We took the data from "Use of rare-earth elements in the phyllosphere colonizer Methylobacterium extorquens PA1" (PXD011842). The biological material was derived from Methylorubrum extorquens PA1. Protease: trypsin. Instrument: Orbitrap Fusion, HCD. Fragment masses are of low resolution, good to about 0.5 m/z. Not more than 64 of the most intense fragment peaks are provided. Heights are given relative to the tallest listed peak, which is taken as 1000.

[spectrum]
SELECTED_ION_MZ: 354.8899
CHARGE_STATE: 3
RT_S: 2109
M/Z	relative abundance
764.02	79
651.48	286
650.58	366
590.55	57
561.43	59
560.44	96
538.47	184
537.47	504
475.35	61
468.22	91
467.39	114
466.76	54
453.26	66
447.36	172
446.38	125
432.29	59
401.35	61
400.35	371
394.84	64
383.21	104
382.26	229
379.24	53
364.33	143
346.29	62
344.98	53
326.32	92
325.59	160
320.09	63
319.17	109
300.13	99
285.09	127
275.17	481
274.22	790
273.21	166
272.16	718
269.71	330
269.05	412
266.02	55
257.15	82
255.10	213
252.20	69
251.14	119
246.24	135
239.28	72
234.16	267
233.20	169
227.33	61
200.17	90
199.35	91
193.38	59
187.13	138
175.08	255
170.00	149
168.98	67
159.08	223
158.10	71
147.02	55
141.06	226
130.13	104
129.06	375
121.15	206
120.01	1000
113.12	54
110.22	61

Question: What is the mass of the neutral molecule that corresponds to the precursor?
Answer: The expression (m/z − 1.00728) × 3 evaluates to 1061.648 Da.

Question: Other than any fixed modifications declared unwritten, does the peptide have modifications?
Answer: No, none.

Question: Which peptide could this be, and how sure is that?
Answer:
* LWLLHKPR, confident, 99%

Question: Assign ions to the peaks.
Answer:
272.16	y2
537.47	y4
269.05	y4^2
400.35	y3
650.58	y5
175.08	y1
382.26	y6^2 or y3-18
159.08	imm(W)
538.47	y4 13C
300.13	b2
158.10	y1-17
110.22	imm(H)
475.35	y7^2
401.35	y3 13C

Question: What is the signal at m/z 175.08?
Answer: The peak at m/z 175.08 is assigned to y1, which represents the last residue (R), charge 1+.

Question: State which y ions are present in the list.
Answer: y1, y2, y3, y4, y5 and y7.